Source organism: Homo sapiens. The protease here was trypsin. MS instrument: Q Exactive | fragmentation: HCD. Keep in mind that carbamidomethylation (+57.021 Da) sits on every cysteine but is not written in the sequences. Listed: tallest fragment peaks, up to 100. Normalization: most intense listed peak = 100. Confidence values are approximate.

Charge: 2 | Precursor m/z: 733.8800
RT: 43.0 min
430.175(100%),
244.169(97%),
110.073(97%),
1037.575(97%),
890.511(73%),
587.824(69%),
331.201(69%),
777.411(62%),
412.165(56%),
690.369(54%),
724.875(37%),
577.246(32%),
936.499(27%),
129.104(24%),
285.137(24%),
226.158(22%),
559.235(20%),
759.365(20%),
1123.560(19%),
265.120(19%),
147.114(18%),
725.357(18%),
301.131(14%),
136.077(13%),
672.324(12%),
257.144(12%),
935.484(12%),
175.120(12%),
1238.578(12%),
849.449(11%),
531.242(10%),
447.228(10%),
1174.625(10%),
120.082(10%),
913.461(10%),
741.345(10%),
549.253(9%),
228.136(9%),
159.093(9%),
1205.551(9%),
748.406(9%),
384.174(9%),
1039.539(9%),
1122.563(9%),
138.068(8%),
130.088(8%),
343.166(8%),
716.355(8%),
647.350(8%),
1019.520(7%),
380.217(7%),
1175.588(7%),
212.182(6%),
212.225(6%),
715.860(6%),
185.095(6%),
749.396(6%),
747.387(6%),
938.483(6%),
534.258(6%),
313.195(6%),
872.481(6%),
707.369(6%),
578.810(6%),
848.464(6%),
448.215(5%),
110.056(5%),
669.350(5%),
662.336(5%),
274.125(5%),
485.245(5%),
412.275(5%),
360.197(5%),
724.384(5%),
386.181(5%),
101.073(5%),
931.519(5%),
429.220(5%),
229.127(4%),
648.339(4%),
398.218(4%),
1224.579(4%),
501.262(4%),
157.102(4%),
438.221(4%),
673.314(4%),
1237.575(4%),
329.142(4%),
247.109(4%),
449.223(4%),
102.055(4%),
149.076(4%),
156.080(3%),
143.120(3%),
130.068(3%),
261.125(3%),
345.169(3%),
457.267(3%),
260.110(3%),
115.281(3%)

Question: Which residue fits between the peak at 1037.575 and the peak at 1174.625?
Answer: The observed gap, 137.050, agrees with the residue mass of histidine (H), 137.059.

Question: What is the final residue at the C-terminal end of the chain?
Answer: Residue: lysine (K).

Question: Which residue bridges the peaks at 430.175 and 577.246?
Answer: Delta = 147.071; match: phenylalanine (F) (residue mass 147.068).

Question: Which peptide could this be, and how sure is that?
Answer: EYHFLSPYVSPK
Conf.: very high

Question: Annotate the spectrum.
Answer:
102.06	a1
110.07	H immonium
120.08	F immonium
129.10	y1-H2O
130.09	y1-NH3
136.08	Y immonium
147.11	y1
185.10	internal SP
226.16	y2-H2O
244.17	y2
257.14	internal HF-CO
261.13	internal PY
265.12	a2
285.14	internal HF
301.13	internal YH
313.20	y3-H2O
331.20	y3
360.20	internal PYV
412.17	b3-H2O
430.18	b3
447.23	internal SPYV
549.25	a4
559.24	b4-H2O
577.25	b4
578.81	y10-H2O^2
587.82	y10^2
669.35	y11^2
672.32	b5-H2O
690.37	y6
724.88	p-H2O^2
725.36	p-NH3^2
759.37	b6-H2O
777.41	y7
872.48	y8-H2O
890.51	y8
1037.58	y9
1174.63	y10
1205.55	b10-H2O